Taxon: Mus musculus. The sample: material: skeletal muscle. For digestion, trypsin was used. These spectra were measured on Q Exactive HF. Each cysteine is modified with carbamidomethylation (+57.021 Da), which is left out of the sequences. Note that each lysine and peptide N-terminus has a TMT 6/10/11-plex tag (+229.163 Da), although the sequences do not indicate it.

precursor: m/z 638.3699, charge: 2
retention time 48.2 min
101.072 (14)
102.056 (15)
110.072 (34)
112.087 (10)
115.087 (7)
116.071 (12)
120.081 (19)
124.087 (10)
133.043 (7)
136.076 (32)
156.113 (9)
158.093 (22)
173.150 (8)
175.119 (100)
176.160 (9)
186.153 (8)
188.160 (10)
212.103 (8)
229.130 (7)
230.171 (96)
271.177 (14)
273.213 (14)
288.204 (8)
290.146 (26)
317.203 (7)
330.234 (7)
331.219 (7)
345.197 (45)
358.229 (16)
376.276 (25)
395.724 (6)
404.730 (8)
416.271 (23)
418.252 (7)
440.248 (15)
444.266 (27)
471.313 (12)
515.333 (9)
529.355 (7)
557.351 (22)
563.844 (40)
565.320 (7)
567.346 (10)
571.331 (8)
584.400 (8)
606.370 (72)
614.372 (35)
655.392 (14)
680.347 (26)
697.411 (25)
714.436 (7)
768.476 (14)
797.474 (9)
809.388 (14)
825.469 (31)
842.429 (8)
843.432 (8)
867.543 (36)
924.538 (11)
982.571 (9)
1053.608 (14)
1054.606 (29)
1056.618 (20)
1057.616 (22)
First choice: DVLGM[Oxidation]QVLR, 99%
Formula: C52[13C]4H99N14[15N]O16S
Precursor error: +2.6 ppm
Explained intensity: 53%
Bonds covered: 7 of 8
From protein: Glyoxalase domain-containing protein 4 (Glod4, Q9CPV4)
Position in protein: 25-33
Order not fixed by the main ion series: Q6-V7
Peak labels:
m/z 175.119: y1
m/z 230.171: tag ion
m/z 606.370: parent-CH4SO++
m/z 345.197: b1
m/z 867.543: y8-CH4SO
m/z 614.372: b4
m/z 825.469: b6-CH4SO
m/z 444.266: b2
m/z 697.411: b5-CH4SO
m/z 416.271: a2
m/z 158.093: y1-NH3
m/z 557.351: b3
m/z 101.072: imm(Q)
m/z 655.392: y6-CH4SO
m/z 271.177: y2-NH3
m/z 768.476: y7-CH4SO
m/z 924.538: b7-CH4SO
m/z 112.087: imm(R-NH3)
m/z 515.333: y4
m/z 288.204: y2
m/z 317.203: a1
m/z 529.355: a3